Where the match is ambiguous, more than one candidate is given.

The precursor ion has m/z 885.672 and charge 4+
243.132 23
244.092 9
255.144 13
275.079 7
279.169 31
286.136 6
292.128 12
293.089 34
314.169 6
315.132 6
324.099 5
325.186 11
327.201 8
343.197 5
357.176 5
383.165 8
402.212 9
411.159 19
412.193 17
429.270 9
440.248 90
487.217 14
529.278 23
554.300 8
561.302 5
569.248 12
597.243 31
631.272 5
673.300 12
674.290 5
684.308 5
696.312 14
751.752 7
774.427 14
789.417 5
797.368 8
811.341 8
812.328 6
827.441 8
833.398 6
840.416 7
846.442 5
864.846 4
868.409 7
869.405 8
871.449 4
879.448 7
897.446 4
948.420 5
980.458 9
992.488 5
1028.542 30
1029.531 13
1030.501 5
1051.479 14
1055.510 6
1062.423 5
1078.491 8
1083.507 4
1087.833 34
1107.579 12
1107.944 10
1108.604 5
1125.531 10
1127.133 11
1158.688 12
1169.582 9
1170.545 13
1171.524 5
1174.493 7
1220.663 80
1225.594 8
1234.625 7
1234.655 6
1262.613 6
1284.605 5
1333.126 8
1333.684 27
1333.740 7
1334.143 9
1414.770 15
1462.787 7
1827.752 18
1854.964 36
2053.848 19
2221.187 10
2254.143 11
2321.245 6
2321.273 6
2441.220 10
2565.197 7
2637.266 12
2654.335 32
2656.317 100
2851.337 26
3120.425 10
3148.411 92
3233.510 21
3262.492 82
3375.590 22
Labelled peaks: 279.169 [y2 +IF], 1158.688 [y10], 411.159 [b4], 597.243 [b5 +W], 696.312 [b6 +V], 811.341 [b7 +D], 864.846 [b14^2], 1827.752 [b15 +V], 2053.848 [b17 +PE], 3148.411 [b27], 1087.833 [b28^3 +I], 1125.531 [b29^3 +I], 2321.245 [y20-H2O], 383.165 [a4], 569.248 [a5], 3120.425 [a27]
Ranked matches:
  GESHWVDDDC(cam)EEIRVPEC(cam)PAGFVRPPLIIF (90%)
Modified residues: carbamidomethylation on C10 and carbamidomethylation on C18
Molecular formula: C158H235N41O48S2
Intensity explained: 22%
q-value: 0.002
Source protein: Autotaxin (Enpp2, Q9R1E6)
Species: Mus musculus
Order not shown by the fragments: G1-H4, D8-R14, P16-E17, C18-A20, G21-L27

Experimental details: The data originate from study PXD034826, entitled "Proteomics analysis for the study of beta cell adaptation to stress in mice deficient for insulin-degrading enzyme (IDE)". Sampled organism(s): Mus musculus. The sample: strain: NOD; material: pancreatic islets. The digest was prepared with trypsin. Data acquired on timsTOF. Fragment peaks have been charge-reduced to 1+ wherever their charge could be determined.